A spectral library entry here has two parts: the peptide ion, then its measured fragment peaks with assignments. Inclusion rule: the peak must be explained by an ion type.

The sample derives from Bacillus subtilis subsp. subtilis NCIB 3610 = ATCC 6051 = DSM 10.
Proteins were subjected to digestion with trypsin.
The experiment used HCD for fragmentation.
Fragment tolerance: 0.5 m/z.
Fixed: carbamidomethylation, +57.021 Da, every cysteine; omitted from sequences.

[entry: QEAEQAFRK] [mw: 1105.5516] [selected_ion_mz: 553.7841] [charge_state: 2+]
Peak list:
[240.22:5] [b2-H2O]
[258.15:12] [b2]
[303.27:5] [y2]
[312.17:5] [b3-NH3]
[329.17:6] [b3]
[440.23:13] [b4-H2O]
[450.21:6] [y3]
[458.20:9] [b4]
[521.60:18] [y4]
[522.49:7] [y4 13C]
[545.19:100] [p-H2O^2]
[760.35:7] [y6-H2O]
$$$$
Estimated probability: 99%

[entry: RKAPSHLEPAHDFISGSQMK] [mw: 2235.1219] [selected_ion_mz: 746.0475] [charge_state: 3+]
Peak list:
[339.23:30] [b3-NH3 or b6^2]
[395.95:27] [b7^2]
[449.19:35] [y8^2]
[460.40:53] [b8^2]
[637.26:23] [y6]
[670.36:19] [b12^2]
[800.43:100] [b14^2]
[919.40:40] [b8]
[920.42:21] [b8 13C]
[1012.41:14] [y9]
$$$$
Estimated probability: 99%

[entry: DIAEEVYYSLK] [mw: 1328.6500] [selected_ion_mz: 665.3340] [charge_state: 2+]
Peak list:
[201.07:100] [a2]
[211.04:12] [b2-H2O]
[229.15:33] [b2]
[242.16:3] [y2-H2O]
[243.15:3] [y2-NH3]
[260.23:6] [y2]
[300.13:15] [b3]
[330.13:8] [y3-NH3]
[347.22:12] [y3]
[387.16:24] [y6^2]
[401.09:3] [a4]
[429.15:8] [b4]
[510.18:16] [y4]
[511.20:4] [y4 13C]
[673.18:18] [y5]
[674.20:5] [y5 13C]
[772.32:12] [y6]
[773.36:5] [y6 13C]
[901.64:24] [y7]
[1012.45:4] [y8-H2O]
[1030.45:16] [y8]
[1031.61:10] [y8 13C]
[1101.43:34] [y9]
[1102.59:17] [y9 13C]
$$$$
Estimated probability: 99%

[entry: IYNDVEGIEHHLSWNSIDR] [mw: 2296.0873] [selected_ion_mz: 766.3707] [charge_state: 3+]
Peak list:
[249.13:100] [a2]
[277.16:30] [b2]
[290.15:8] [y2]
[403.23:8] [y3]
[490.14:11] [y4]
[506.11:15] [b4]
[604.33:14] [y5]
[633.17:34] [y10^2]
[782.39:33] [y13^2]
[790.17:8] [y6]
[847.26:40] [b14^2 or y14^2]
[877.29:59] [y7]
[878.44:30] [y7 13C]
[896.91:41] [y15^2]
[954.21:34] [y16^2]
[990.37:27] [y8]
[1011.26:41] [y17^2]
[1092.93:37] [y18^2]
[1127.49:35] [y9]
$$$$
Estimated probability: 99%

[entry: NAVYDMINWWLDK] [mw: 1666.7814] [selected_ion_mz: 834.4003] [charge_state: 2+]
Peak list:
[257.10:19] [a3]
[262.16:30] [y2]
[267.17:14] [b3-H2O]
[268.11:27] [b3-NH3]
[285.11:100] [b3]
[375.15:18] [y3]
[561.20:34] [y4]
[562.28:13] [y4 13C]
[563.22:19] [b5]
[676.23:14] [b6-H2O]
[747.18:24] [y5]
[861.28:19] [y6]
[974.42:15] [y7]
[1105.52:22] [y8]
[1106.54:15] [y8 13C]
$$$$
Estimated probability: 99%